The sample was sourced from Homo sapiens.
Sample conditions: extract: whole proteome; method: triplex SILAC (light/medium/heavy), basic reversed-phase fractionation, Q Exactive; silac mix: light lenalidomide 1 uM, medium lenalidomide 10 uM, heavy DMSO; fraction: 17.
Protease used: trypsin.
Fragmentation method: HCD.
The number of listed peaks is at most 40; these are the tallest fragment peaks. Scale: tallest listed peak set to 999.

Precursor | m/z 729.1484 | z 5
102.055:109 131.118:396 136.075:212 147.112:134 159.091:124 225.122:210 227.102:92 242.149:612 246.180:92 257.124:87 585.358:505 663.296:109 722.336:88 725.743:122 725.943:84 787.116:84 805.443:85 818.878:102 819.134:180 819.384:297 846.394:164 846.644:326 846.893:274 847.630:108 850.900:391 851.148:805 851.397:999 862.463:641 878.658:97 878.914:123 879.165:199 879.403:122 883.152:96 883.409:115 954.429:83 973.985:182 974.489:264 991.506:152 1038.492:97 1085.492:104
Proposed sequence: LQQQQRPEDAEDGAEGGGKRGEAGWEGGYPEIVK [0.90]
Modified residues: none; Monoisotopic mass: 3640.7142 Da; Precursor error: -2.4 ppm; Protein match: RNA cytosine C(5)-methyltransferase NSUN2 (NSUN2, Q08J23); Species: Homo sapiens; Observed mass: 3640.706 Da; Residues whose order the peaks leave open: L1-Q2, Q3-E15, G16-W25, G28-Y29, P30-I32
Fragment assignments:
ion	m/z
y1	147.11
y2	246.18
y5	585.36
y7	805.44
y8	862.46
y9	991.51
y19(2+)	973.99
b2	242.15
b2-NH3	225.12
parent-NH3(5+)	725.74
immonium E	102.06
immonium Y	136.08
immonium W	159.09
parent-NH3(5+) isotope	725.94
y19(2+) isotope	974.49